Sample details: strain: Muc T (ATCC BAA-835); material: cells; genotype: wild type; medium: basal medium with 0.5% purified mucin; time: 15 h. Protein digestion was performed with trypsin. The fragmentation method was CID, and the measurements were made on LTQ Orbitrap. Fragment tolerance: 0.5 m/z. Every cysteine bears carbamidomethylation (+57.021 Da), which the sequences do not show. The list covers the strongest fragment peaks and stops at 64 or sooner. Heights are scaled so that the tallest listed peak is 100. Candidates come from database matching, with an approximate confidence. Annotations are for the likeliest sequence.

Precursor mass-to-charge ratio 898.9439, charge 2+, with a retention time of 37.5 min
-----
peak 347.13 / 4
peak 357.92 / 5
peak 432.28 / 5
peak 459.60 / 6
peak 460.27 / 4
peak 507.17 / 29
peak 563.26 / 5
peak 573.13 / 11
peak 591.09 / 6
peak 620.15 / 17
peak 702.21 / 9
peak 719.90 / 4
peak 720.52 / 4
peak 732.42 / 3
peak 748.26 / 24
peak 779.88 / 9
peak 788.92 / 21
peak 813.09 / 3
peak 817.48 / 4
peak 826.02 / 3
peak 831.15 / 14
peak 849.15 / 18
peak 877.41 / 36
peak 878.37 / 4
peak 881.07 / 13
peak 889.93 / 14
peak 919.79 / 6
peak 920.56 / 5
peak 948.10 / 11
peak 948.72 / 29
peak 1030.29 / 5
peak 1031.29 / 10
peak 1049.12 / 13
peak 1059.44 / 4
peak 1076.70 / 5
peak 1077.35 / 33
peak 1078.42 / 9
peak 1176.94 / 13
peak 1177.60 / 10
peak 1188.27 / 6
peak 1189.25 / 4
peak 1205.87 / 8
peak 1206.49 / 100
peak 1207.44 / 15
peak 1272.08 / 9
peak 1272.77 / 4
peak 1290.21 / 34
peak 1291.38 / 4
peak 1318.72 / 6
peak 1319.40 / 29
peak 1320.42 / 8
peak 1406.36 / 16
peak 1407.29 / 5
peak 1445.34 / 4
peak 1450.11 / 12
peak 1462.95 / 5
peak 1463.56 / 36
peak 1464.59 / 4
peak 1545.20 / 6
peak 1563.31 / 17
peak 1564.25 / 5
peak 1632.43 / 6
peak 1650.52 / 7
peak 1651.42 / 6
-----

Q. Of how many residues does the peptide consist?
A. Length: 16 residues.

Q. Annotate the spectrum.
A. 347.13 y3; 507.17 y4; 563.26 a6; 573.13 b6-H2O; 591.09 b6; 620.15 y5; 702.21 b7-H2O; 732.42 y13++; 748.26 y6; 779.88 y14-H2O++; 788.92 y14++; 817.48 y15++; 831.15 b8-H2O; 849.15 b8; 877.41 y7; 878.37 y7 13C; 889.93 p-H2O++; 948.10 y8; 1031.29 b10-H2O; 1049.12 b10; 1059.44 y9-H2O; 1077.35 y9; 1078.42 y9 13C; 1177.60 b11; 1188.27 y10-H2O; 1189.25 y10-H2O 13C; 1206.49 y10; 1207.44 y10 13C; 1290.21 b12; 1291.38 b12 13C; 1319.40 y11; 1320.42 y11 13C; 1406.36 y12; 1407.29 y12 13C; 1463.56 y13; 1464.59 y13 13C; 1650.52 b15; 1651.42 b15 13C

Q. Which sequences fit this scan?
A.
1. YGIGSIEEAEQLCLSK	very high

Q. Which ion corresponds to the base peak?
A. Peak at m/z 1206.49, assigned y10: the last 10 residues (EEAEQLCLSK), charge 1+.

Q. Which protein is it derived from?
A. GGGtGRT protein (Amuc_1903, B2UNK1), residues 21 to 36.